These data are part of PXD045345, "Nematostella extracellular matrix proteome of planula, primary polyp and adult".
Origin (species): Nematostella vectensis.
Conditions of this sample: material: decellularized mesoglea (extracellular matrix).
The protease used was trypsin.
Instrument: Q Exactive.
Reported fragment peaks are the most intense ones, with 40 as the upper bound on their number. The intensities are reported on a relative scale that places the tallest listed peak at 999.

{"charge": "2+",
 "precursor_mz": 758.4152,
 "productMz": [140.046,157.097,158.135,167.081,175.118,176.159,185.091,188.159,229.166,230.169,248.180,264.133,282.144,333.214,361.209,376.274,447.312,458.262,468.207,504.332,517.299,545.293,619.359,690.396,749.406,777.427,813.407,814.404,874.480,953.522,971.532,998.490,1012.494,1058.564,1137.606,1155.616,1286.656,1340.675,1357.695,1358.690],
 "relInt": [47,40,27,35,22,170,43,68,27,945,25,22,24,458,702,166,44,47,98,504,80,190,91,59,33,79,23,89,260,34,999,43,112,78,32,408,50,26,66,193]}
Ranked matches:
* (tmt)-MPSPPSADGAK(tmt) | 99%
PTMs: a TMT 6/10/11-plex tag on the N-terminus and a TMT 6/10/11-plex tag on K11 | Chemical formula: C60[13C]8H112N14[15N]2O20S | Calculated monoisotopic mass: 1514.8169 Da | Mass error: -0.7 ppm | Explained intensity: 86% | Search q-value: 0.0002 | Protein match: dCMP deaminase (NEMVEDRAFT_v1g198805, A7RLD8) | Protein positions: 430-440 | Order taken from the database: none
Annotation: 376.274 = y1, 447.312 = y2, 504.332 = y3, 619.359 = y4, 690.396 = y5, 777.427 = y6, 874.480 = y7, 971.532 = y8, 1058.564 = y9, 1155.616 = y10, 361.209 = b1, 458.262 = b2, 545.293 = b3, 1012.494 = b8, 953.522 = y8-H2O, 1137.606 = y10-H2O, 333.214 = a1, 517.299 = a3, 749.406 = p-H2O++, 157.097 = internal PS-CO, 167.081 = internal PS-H2O, 185.091 = internal PS, 264.133 = internal PSP-H2O, 282.144 = internal PSP, 468.207 = internal PPSAD, 230.169 = intact tag